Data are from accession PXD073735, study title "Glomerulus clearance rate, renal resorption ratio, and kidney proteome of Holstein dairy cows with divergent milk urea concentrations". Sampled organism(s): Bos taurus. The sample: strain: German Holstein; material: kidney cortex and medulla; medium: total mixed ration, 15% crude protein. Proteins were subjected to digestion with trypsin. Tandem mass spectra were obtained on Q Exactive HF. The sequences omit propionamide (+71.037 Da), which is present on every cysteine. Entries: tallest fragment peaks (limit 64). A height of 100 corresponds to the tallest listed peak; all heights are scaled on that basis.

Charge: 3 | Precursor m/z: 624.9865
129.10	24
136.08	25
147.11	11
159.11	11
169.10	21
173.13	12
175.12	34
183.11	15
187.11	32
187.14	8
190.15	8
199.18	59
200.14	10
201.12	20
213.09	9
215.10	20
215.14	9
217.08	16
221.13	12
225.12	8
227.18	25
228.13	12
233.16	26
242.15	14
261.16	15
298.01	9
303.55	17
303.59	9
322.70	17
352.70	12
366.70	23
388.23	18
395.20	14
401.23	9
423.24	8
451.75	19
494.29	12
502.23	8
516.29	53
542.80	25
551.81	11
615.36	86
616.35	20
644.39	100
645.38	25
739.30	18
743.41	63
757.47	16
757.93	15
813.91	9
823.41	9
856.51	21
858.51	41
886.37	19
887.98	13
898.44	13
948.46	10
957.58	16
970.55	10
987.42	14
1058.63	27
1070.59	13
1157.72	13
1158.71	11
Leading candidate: LLSEMDDVNLQVQNVR
Confidence: 99%
Runners-up: none found
PTMs: none
Molecular formula: C78H133N23O28S
Theoretical neutral mass: 1871.9411 Da
Precursor mass error: -1.8 ppm
Explained intensity: 28%
From protein: Utrophin (UTRN, A0AAA9TJR2)
Measured neutral mass: 1871.938 Da
Stretches of unproven order: S3-V8, N14-V15
Fragment assignments:
175.12 y1
388.23 y3
516.29 y4
615.36 y5
743.41 y6
856.51 y7
970.55 y8
227.18 b2
199.18 a2